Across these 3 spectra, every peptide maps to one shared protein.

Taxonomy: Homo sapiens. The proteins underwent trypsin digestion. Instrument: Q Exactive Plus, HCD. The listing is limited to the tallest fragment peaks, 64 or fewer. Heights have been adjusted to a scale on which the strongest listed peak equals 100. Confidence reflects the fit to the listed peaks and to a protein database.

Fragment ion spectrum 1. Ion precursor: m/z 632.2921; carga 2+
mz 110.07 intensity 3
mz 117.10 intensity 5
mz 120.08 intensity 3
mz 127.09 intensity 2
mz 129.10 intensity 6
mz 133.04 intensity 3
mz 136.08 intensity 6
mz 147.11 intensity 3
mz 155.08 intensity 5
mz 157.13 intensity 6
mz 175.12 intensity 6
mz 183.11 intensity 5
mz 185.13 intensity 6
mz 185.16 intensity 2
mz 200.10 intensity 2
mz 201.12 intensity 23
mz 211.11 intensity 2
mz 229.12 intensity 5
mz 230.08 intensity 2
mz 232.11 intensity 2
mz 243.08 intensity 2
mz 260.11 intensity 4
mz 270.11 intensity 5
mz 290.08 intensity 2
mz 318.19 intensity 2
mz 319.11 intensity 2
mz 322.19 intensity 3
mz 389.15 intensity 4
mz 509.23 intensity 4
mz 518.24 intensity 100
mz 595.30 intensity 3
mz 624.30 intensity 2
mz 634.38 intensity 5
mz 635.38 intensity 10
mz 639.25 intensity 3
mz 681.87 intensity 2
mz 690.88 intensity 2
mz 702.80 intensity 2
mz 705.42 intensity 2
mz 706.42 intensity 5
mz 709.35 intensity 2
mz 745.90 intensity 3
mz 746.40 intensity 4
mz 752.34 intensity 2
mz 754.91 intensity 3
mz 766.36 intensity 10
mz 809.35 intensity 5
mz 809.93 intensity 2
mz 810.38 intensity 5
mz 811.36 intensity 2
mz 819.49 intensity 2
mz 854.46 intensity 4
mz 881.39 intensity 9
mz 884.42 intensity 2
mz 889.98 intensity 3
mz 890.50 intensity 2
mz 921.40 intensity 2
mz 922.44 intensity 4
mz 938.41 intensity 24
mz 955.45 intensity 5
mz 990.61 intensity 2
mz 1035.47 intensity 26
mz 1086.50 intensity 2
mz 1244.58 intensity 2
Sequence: EVPGDGNC[+57.0215]LFR (0.99)
Ions assigned: 120.08 Imm-F, 127.09 PG-CO internal, 133.04 Imm-C(cam), 155.08 PG internal, 175.12 y1, 201.12 a2, 211.11 b2-H2O, 229.12 b2, 270.11 PGD internal, 322.19 y2, 509.23 y9-H2O++, 518.24 y9++, 595.30 y4, 709.35 y5, 766.36 y6, 881.39 y7, 921.40 y8-NH3, 938.41 y8, 1035.47 y9

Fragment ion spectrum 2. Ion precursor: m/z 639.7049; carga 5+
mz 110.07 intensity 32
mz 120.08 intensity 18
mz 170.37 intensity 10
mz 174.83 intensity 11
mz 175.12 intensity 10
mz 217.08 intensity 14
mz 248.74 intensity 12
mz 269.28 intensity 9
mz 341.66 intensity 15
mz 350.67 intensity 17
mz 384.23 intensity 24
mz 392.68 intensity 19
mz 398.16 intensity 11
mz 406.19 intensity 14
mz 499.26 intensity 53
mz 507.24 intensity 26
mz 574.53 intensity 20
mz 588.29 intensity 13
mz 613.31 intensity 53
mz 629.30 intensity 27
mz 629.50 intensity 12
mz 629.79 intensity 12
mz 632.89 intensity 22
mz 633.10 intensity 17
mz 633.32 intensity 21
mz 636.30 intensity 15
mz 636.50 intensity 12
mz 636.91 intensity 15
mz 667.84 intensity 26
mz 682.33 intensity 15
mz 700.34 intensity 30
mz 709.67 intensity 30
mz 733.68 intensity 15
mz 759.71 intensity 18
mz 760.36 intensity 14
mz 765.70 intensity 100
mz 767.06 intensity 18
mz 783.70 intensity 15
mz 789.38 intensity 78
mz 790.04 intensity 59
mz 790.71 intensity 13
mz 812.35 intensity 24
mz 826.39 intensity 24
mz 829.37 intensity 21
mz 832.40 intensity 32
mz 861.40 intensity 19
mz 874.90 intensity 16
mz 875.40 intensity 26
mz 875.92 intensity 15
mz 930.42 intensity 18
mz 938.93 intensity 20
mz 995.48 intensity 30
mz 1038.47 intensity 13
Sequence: RINDNSEAPAHLQTDFQMLHQDESNKR (0.99)
Ions assigned: 110.07 Imm-H, 120.08 Imm-F, 175.12 y1, 217.08 SE internal, 341.66 b6-H2O++, 350.67 b6++, 384.23 b3, 406.19 b7-H2O++, 499.26 b4, 507.24 y8++, 613.31 b5, 629.30 y10++, 636.30 precursor-NH3^5, 636.50 precursor-NH3^5 isotope, 682.33 b6-H2O, 700.34 b6, 709.67 y17+++, 765.70 y19+++, 789.38 y20+++, 812.35 b7-NH3, 829.37 b7, 832.40 y21+++, 861.40 y22+++, 874.90 y14++, 875.40 y14++ isotope, 930.42 y15-NH3++, 938.93 y15++, 995.48 y16++

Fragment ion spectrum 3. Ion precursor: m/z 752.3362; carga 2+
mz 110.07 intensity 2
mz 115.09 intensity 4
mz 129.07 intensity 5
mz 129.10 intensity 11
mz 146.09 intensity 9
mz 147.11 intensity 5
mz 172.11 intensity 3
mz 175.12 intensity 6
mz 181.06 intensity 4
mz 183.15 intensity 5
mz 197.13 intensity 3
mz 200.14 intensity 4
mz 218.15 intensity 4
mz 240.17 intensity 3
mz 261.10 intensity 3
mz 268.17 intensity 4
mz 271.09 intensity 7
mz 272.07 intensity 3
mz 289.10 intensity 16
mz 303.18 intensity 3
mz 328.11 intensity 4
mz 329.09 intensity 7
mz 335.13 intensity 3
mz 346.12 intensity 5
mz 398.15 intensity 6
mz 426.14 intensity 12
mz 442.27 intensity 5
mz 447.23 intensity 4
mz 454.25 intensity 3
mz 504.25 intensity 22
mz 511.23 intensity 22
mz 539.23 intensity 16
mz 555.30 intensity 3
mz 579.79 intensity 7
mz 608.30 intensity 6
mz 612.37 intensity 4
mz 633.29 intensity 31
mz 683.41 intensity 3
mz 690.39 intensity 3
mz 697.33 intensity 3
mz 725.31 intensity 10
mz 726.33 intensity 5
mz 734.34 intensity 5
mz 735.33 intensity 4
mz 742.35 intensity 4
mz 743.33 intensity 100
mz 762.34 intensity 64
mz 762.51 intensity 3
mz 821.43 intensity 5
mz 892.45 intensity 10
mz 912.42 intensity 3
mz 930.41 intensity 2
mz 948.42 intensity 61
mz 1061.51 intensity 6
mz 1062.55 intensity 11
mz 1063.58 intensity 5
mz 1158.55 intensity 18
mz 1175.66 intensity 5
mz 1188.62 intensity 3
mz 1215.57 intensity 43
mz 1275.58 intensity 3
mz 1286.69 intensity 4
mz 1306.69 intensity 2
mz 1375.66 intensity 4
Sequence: QC[+57.0215]GPLWEEGGSGAR (0.99)
Ions assigned: 129.07 GA internal, 175.12 y1, 261.10 a2, 268.17 GPL internal, 271.09 b2-H2O, 272.07 b2-NH3, 289.10 b2, 303.18 y3, 328.11 b3-H2O, 329.09 b3-NH3, 346.12 b3, 426.14 b4-NH3, 447.23 y5, 454.25 GPLW internal, 504.25 y6, 539.23 b5-NH3, 579.79 y11++, 608.30 y12++, 633.29 y7, 725.31 b6-NH3, 743.33 precursor-H2O++, 762.34 y8, 930.41 y9-H2O, 948.42 y9, 1061.51 y10, 1158.55 y11, 1215.57 y12

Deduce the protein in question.
OTU domain-containing protein 3 (OTUD3, Q5T2D3).

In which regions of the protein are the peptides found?
EVPGDGNCLFR (69-79), RINDNSEAPAHLQTDFQMLHQDESNKR (188-214), QCGPLWEEGGSGAR (293-306).

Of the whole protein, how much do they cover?
13% (52 of 398 residues).